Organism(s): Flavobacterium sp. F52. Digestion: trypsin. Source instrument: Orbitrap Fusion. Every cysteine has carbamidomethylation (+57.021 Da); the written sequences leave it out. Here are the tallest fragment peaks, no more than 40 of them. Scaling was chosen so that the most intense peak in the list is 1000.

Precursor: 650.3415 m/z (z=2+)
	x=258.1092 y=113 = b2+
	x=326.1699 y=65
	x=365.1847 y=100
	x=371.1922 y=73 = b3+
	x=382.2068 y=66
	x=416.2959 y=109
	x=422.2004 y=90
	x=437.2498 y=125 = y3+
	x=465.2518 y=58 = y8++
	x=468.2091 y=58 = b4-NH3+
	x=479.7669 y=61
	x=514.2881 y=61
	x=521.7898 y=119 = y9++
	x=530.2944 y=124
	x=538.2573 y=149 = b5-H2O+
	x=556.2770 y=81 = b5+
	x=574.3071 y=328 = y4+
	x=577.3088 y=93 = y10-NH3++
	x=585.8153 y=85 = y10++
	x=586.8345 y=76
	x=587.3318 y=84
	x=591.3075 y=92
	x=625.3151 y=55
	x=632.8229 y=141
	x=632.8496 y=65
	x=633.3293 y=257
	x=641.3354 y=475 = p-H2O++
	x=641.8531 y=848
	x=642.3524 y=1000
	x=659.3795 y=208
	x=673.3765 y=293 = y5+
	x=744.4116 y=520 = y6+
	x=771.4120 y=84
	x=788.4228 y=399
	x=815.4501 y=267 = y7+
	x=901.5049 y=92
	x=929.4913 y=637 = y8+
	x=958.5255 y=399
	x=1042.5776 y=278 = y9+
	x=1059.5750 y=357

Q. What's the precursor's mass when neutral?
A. From (m/z − 1.00728) × 2 we get 1298.668 Da.

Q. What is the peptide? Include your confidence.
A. EQLNAAVHVYR 0.99
Likely also present: QLTGLEQDKLR, charge 2, m/z 650.86; its peaks: 416.2959 is y3+; 659.3795 is y5+; 788.4228 is y6+; 901.5049 is y7+; 958.5255 is y8+; 1059.5750 is y9+